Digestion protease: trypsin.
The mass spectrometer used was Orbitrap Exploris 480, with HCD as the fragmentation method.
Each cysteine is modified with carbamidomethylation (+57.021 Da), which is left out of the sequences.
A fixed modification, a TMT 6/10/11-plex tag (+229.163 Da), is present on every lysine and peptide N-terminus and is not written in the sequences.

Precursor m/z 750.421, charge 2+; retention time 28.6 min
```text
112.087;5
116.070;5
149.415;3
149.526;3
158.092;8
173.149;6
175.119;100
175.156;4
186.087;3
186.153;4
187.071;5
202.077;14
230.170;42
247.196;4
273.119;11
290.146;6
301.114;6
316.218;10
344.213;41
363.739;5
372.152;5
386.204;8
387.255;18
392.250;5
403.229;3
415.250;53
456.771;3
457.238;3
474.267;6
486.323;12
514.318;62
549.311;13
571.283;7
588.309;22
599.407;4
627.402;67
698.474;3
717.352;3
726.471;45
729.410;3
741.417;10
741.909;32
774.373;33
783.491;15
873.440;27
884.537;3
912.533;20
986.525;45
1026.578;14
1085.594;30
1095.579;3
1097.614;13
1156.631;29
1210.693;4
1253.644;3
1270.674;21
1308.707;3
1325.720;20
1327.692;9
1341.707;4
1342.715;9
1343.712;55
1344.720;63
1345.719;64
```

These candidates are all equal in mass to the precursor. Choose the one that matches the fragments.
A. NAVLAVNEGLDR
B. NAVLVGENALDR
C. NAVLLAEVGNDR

NAVLVGENALDR, candidate B. In terms of matched b and y ions, the counts are 14 for A, 22 for B and 12 for C.

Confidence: confident
Peak identities: {"y1": 175.119, "y2": 290.146, "y3": 403.229, "y4": 474.267, "y5": 588.309, "y6": 717.352, "y7": 774.373, "y8": 873.440, "y9": 986.525, "y10": 1085.594, "y11": 1156.631, "b1": 344.213, "b2": 415.250, "b3": 514.318, "b4": 627.402, "b5": 726.471, "b6": 783.491, "b7": 912.533, "b8": 1026.578, "b9": 1097.614, "b10": 1210.693, "b11": 1325.720, "y1-NH3": 158.092, "y2-NH3": 273.119, "y3-NH3": 386.204, "y4-NH3": 457.238, "y5-NH3": 571.283, "b11-NH3": 1308.707, "a1": 316.218, "a2": 387.255, "a3": 486.323, "a4": 599.407, "a5": 698.474, "a7": 884.537, "prec-H2O²⁺": 741.417, "prec-NH3²⁺": 741.909, "internal NA": 186.087, "internal GE": 187.071, "internal GEN": 301.114, "internal GENA": 372.152, "R-NH3 immonium": 112.087, "intact tag": 230.170}